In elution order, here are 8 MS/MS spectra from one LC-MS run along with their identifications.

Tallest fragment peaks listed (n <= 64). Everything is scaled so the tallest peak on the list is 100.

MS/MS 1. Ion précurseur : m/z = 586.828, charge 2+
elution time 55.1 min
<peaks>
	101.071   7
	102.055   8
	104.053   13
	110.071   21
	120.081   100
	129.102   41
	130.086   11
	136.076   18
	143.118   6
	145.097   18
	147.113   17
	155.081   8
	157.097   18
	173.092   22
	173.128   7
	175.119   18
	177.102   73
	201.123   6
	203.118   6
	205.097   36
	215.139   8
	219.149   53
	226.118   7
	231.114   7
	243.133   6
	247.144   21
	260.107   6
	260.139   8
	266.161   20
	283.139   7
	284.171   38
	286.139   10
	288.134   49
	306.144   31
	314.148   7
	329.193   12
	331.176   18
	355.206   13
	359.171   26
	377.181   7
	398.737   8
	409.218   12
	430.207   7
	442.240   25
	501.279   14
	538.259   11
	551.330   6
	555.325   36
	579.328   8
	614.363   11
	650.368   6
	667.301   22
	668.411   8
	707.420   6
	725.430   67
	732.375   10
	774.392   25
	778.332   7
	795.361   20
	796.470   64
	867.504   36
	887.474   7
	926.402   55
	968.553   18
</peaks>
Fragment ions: 110.071 [Imm-H]; 120.081 [Imm-F]; 129.102 [y1-H2O]; 130.086 [y1-NH3]; 145.097 [int(TA-CO)]; 147.113 [y1]; 155.081 [int(TA-H2O)]; 173.092 [int(TA)]; 173.128 [int(LS-CO)]; 177.102 [a2]; 201.123 [int(LS)]; 205.097 [b2]; 266.161 [y2-H2O]; 284.171 [y2]; 288.134 [b3-H2O]; 306.144 [b3]; 355.206 [y3]; 359.171 [b4-H2O]; 377.181 [b4]; 398.737 [y8^2]; 430.207 [b5-H2O]; 442.240 [y4]; 555.325 [y5]; 668.411 [y6]; 707.420 [y7-H2O]; 725.430 [y7]; 796.470 [y8]; 867.504 [y9]; 968.553 [y10]
Putative peptide: GFTAAGILSAHK
Match confidence: 99%
Lower-ranked matches: -
Share of listed intensity explained: 63%
Order taken from the database: G1-F2
Further peaks fit a co-eluting peptide: FVMQEEFSR (2+, m/z 586.78): 175.119 [y1]; 247.144 [b2]; 409.218 [y3]; 538.259 [y4]; 667.301 [y5]; 795.361 [y6]; 926.402 [y7]

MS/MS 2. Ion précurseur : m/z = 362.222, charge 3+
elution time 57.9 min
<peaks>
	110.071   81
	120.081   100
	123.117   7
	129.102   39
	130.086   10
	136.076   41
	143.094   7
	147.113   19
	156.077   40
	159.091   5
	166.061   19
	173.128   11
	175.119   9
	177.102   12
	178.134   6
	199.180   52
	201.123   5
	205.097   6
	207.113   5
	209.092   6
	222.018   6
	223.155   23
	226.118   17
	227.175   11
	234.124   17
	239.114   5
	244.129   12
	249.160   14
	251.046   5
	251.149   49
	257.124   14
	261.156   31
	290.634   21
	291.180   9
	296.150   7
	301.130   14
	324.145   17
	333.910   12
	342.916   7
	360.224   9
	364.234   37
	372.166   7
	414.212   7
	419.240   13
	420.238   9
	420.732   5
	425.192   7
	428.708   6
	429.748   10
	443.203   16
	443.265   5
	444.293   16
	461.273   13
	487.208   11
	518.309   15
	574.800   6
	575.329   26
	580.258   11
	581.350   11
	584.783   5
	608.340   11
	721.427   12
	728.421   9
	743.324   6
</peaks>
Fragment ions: 110.071 [Imm-H]; 120.081 [Imm-F]; 129.102 [y1-H2O]; 130.086 [y1-NH3]; 147.113 [y1]; 199.180 [a2]; 227.175 [b2]; 244.129 [y2-NH3]; 261.156 [y2]; 360.224 [y3]; 364.234 [b3]; 429.748 [y7^2]; 443.265 [y4-H2O]; 461.273 [y4]; 608.340 [y5]; 721.427 [y6]
Putative peptide: LLHIFTVNK
Match confidence: 99%
Lower-ranked matches: -
Share of listed intensity explained: 43%
Order taken from the database: none

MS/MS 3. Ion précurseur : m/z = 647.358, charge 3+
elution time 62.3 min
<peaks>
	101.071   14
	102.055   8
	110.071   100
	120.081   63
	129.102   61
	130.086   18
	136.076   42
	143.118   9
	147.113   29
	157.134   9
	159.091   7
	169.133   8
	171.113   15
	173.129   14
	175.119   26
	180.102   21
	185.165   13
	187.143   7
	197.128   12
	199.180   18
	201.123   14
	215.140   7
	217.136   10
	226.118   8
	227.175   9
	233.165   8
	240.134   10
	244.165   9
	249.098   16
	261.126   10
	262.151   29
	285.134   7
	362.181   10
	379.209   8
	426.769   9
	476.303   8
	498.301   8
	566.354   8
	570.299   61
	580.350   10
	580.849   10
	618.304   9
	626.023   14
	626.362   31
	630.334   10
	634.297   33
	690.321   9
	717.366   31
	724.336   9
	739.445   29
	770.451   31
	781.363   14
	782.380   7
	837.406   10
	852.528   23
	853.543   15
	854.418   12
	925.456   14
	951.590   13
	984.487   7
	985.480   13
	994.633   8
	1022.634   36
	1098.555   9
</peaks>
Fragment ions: 101.071 [Imm-Q]; 102.055 [Imm-E]; 110.071 [Imm-H]; 120.081 [b2-NH3^2]; 175.119 [y1]; 262.151 [y2]; 426.769 [b7^2]; 476.303 [b8^2]; 498.301 [b4]; 570.299 [y5-CH4SO]; 580.350 [b10^2]; 580.849 [b10^2 isotope]; 626.023 [precursor-CH4SO^3]; 626.362 [b5]; 634.297 [y5]; 717.366 [y6-CH4SO]; 739.445 [b6]; 781.363 [y6]; 852.528 [b7]; 951.590 [b8]; 994.633 [a9]; 1022.634 [b9]
Putative peptide: RVLEQLIVAHFPM(ox)QSR
Match confidence: 99%
Lower-ranked matches: -
Share of listed intensity explained: 50%
Order taken from the database: R1-E4, P12-Q14

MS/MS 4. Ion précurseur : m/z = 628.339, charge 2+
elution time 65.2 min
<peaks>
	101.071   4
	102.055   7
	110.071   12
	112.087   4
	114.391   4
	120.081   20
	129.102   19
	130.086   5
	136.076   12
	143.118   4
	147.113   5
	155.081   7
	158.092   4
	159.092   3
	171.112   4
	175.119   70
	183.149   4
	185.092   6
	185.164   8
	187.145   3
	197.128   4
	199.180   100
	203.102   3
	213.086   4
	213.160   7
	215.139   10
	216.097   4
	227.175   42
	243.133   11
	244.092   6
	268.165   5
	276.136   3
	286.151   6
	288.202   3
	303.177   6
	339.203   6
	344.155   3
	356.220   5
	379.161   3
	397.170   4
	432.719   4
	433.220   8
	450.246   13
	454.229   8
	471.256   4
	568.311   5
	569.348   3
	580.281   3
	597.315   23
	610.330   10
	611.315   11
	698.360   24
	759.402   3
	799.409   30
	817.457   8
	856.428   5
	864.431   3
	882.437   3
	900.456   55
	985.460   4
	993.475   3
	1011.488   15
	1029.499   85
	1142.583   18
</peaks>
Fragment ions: 101.071 [Imm-Q]; 102.055 [Imm-E]; 112.087 [Imm-R-NH3]; 120.081 [Imm-F]; 158.092 [y1-NH3]; 175.119 [y1]; 185.092 [int(TT-H2O)]; 199.180 [a2]; 203.102 [int(TT)]; 215.139 [int(LE-CO)]; 227.175 [b2]; 243.133 [int(LE)]; 276.136 [int(FQ)]; 286.151 [y2-NH3]; 303.177 [y2]; 356.220 [b3]; 433.220 [y3-NH3]; 450.246 [y3]; 597.315 [y4]; 698.360 [y5]; 799.409 [y6]; 900.456 [y7]; 1011.488 [y8-H2O]; 1029.499 [y8]; 1142.583 [y9]
Putative peptide: ILETTTFFQR
Match confidence: 99%
Lower-ranked matches: -
Share of listed intensity explained: 73%
Order taken from the database: none

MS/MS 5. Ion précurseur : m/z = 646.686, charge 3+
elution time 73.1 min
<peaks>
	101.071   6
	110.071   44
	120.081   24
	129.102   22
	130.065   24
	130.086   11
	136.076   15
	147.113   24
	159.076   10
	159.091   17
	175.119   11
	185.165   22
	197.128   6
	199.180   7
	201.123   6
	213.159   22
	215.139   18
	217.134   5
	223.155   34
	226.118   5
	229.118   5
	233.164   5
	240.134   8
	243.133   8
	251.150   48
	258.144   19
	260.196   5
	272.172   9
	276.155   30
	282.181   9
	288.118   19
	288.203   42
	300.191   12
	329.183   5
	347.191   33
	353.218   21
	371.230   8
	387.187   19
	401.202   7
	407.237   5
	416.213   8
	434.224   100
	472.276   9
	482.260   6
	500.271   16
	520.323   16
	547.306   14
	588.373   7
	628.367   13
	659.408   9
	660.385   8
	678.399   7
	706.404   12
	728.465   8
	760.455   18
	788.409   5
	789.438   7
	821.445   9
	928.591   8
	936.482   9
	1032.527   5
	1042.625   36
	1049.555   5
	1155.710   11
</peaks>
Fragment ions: 110.071 [Imm-H]; 129.102 [y1-H2O]; 130.086 [y1-NH3]; 147.113 [y1]; 159.091 [Imm-W]; 223.155 [a2]; 251.150 [b2]; 260.196 [y2]; 288.118 [int(TAD)]; 329.183 [int(TNL)]; 407.237 [b4]; 520.323 [b5]; 588.373 [y5]; 659.408 [y6]; 706.404 [b6]; 760.455 [y7]; 789.438 [b7-H2O]
Putative peptide: HLVGLWTADNATATNLLK
Match confidence: 99%
Lower-ranked matches: -
Share of listed intensity explained: 30%
Order taken from the database: H1-L2, V3-G4, T7-A11, T14-L16

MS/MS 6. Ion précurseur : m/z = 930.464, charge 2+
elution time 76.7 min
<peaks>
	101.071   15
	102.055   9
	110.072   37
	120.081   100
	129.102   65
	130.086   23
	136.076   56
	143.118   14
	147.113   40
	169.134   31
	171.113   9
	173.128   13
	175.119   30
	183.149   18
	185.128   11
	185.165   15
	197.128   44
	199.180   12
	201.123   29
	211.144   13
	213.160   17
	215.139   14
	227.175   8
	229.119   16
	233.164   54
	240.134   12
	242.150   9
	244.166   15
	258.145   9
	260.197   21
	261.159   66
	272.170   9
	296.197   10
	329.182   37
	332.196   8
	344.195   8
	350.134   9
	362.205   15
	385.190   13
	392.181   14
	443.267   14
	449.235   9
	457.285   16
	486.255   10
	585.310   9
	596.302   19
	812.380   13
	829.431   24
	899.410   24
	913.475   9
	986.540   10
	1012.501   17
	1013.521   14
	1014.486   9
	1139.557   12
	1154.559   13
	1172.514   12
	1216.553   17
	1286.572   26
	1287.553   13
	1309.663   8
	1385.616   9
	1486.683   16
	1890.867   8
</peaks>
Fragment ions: 101.071 [Imm-Q]; 120.081 [Imm-F]; 129.102 [y1-H2O]; 130.086 [y1-NH3]; 147.113 [y1]; 233.164 [a2]; 258.145 [y2-NH3]; 261.159 [b2]; 344.195 [y3-H2O]; 350.134 [int(DFS)]; 362.205 [y3]; 449.235 [y4]; 457.285 [b4-H2O]; 596.302 [y5]; 812.380 [y7]; 899.410 [y8]; 1012.501 [y9]; 1172.514 [y10]; 1286.572 [y11]; 1486.683 [y13]
Putative peptide: IFITVNC(cam)LSTDFSSQK
Match confidence: 99%
Lower-ranked matches: -
Share of listed intensity explained: 43%
Order taken from the database: I1-F2, T4-V5, T10-D11, S14-Q15

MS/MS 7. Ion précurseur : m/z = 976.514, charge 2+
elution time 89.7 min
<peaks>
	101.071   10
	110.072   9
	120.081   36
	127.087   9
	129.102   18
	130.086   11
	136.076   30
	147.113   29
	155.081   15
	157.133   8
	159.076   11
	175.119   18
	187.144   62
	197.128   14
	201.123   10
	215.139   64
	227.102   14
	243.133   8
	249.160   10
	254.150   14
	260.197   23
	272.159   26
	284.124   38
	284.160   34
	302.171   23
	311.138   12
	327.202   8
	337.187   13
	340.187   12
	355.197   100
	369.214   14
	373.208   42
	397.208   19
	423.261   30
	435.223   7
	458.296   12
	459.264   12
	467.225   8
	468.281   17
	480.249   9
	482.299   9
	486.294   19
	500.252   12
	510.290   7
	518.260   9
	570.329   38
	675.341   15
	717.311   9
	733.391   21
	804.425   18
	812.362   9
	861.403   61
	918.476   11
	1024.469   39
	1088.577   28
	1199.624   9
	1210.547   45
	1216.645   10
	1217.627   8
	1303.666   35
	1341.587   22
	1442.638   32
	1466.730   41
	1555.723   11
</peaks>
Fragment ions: 101.071 [Imm-Q]; 120.081 [Imm-F]; 129.102 [y1-H2O]; 130.086 [y1-NH3]; 136.076 [Imm-Y]; 147.113 [y1]; 159.076 [int(SA)]; 187.144 [a2]; 197.128 [b2-H2O]; 201.123 [int(LS)]; 215.139 [b2]; 254.150 [int(LSA-H2O)]; 260.197 [y2]; 272.159 [int(LSA)]; 284.160 [b3-H2O]; 302.171 [b3]; 311.138 [int(YF)]; 355.197 [b4-H2O]; 373.208 [b4]; 423.261 [y3]; 435.223 [int(SAIY)]; 458.296 [a5]; 468.281 [b5-H2O]; 486.294 [b5]; 570.329 [y4]; 733.391 [y5]; 804.425 [y6]; 918.476 [y7]; 1088.577 [y9]; 1216.645 [y10]; 1303.666 [y11]; 1466.730 [y12]
Putative peptide: TLSAIYSQLGNAYFYLK
Match confidence: 99%
Lower-ranked matches: -
Share of listed intensity explained: 62%
Order taken from the database: T1-L2, L9-G10
Further peaks fit a co-eluting peptide: GPELLTM(ox)WFGESEANVR (2+, m/z 976.47): 155.081 [b2]; 175.119 [y1]; 284.124 [b3]; 397.208 [b4]; 459.264 [y4]; 510.290 [b5]; 675.341 [y6]; 861.403 [y8]; 1341.587 [y11]; 1442.638 [y12]; 1555.723 [y13]

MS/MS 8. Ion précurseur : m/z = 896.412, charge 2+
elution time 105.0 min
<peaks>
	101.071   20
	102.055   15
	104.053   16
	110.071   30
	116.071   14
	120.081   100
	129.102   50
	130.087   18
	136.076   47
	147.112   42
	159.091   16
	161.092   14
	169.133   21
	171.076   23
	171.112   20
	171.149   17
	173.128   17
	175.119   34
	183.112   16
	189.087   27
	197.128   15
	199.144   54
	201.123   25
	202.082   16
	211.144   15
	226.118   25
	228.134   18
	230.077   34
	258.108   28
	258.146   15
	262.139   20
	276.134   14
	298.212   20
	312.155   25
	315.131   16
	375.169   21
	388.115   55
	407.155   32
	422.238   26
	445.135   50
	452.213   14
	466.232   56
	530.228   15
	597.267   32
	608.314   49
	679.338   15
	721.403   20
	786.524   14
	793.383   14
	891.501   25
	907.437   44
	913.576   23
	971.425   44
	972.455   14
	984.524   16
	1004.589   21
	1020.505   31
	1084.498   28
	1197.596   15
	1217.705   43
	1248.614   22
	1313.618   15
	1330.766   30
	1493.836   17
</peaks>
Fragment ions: 104.053 [Imm-M]; 120.081 [Imm-F]; 129.102 [y1-H2O]; 130.087 [y1-NH3]; 147.112 [y1]; 161.092 [a2]; 171.076 [b2-H2O]; 189.087 [b2]; 258.108 [b3-H2O]; 262.139 [y2]; 315.131 [b4-H2O]; 375.169 [int(INM(ox))]; 407.155 [int(SGFD)]; 466.232 [y4]; 597.267 [y5]; 793.383 [y7-CH4SO]; 907.437 [y8-CH4SO]; 971.425 [y8]; 1197.596 [y10]
Putative peptide: STSGFDIINM(ox)LMGFDK
Match confidence: 90%
Lower-ranked matches: -
Share of listed intensity explained: 36%
Order taken from the database: S1-T2, S3-D6, N9-L11, G13-F14
Further peaks fit a co-eluting peptide: EEM(ox)GIGGVLGLLWFQK (2+, m/z 896.97): 422.238 [y3]; 608.314 [y4]; 721.403 [y5]; 891.501 [y7]; 1004.589 [y8]; 1217.705 [y11]

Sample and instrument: The biological source of the sample is Homo sapiens. Conditions of this sample: strain: VCaP; material: prostate cancer cell line. Digest: trypsin. Tandem mass spectra were obtained on Q Exactive Plus by means of HCD fragmentation.